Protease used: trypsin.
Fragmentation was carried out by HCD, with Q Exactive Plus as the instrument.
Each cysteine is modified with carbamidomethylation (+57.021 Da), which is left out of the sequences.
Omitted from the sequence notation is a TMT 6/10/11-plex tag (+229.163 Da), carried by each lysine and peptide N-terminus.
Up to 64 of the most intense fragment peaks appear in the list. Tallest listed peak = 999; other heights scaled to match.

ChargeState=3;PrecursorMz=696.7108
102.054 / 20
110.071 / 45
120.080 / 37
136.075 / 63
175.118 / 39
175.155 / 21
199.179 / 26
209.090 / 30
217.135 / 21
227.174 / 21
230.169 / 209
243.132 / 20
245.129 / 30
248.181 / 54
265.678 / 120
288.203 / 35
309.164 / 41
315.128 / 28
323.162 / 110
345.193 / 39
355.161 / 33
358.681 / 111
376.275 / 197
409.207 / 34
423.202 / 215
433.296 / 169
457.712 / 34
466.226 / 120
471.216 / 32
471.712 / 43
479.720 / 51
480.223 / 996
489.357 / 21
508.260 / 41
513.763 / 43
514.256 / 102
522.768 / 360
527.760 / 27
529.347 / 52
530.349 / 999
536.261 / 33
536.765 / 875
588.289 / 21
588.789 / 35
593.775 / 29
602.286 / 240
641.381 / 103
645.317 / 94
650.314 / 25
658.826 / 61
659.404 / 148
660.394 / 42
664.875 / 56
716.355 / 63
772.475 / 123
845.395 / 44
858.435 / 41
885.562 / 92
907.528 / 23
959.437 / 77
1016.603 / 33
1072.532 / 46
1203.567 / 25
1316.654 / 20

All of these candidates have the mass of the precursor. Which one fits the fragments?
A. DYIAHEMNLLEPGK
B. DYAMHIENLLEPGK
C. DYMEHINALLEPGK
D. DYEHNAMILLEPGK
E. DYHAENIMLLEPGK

E, that is, DYHAENIMLLEPGK.

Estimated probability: 0.99
Matched peaks: 376.275 = y1; 433.296 = y2; 530.349 = y3; 265.678 = y3^2+; 772.475 = y5; 885.562 = y6; 1016.603 = y7; 345.193 = b1; 508.260 = b2; 645.317 = b3; 323.162 = b3^2+; 716.355 = b4; 358.681 = b4^2+; 845.395 = b5; 423.202 = b5^2+; 959.437 = b6; 480.223 = b6^2+; 1072.532 = b7; 536.765 = b7^2+; 1203.567 = b8; 602.286 = b8^2+; 1316.654 = b9; 658.826 = b9^2+; 641.381 = y4-H2O; 471.216 = b6-H2O^2+; 471.712 = b6-NH3^2+; 527.760 = b7-H2O^2+; 593.775 = b8-NH3^2+; 650.314 = b9-NH3^2+; 199.179 = internal-LL-CO; 217.135 = internal-IM-CO; 227.174 = internal-LL; 243.132 = internal-LE; 245.129 = internal-IM; 315.128 = internal-AEN; 102.054 = Imm-E; 110.071 = Imm-H; 136.075 = Imm-Y; 230.169 = whole tag